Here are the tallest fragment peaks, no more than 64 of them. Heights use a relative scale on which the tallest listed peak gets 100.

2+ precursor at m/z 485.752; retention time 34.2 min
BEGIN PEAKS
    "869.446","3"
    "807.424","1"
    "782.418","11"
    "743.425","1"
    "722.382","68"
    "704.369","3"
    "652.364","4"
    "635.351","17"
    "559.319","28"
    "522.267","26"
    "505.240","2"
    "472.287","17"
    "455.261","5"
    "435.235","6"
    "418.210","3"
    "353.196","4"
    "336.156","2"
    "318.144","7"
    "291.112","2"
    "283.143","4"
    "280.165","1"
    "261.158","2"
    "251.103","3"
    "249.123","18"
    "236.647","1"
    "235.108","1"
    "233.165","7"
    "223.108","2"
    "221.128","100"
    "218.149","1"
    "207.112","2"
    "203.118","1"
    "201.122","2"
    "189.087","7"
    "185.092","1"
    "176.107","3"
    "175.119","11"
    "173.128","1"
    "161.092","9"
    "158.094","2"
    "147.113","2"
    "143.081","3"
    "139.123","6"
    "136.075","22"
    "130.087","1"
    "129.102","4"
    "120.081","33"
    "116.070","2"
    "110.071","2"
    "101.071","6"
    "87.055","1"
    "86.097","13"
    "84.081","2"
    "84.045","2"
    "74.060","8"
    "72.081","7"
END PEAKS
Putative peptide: TFYSPSLR, 99%
Theoretical neutral mass: 969.4920 Da
Share of listed intensity explained: 68%
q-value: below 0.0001
Organism: Sordaria macrospora
Observed mass: 969.489 Da
Order not shown by the fragments: P5-L7
What each peak is: 74.060 a1 | 86.097 immonium L/I | 120.081 immonium F | 136.075 immonium Y | 158.094 y1-NH3 | 173.128 int SL-CO | 175.119 y1 | 185.092 int SP | 201.122 int SL | 221.128 a2 | 223.108 int YS-CO | 236.647 y4++ | 249.123 b2 | 251.103 int YS | 280.165 y5++ | 455.261 y4-NH3 | 472.287 y4 | 559.319 y5 | 704.369 y6-H2O | 722.382 y6 | 869.446 y7

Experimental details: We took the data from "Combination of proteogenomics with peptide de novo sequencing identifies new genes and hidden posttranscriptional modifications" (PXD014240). The sample analysed here came from Sordaria macrospora. The sample: strain: R19027 (wild type); genotype: wild type; genome: PRJNA391581; material: mycelium; time: 7 days; medium: BMM liquid medium; method: trypsin digestion, pH 8. The digestion used trypsin.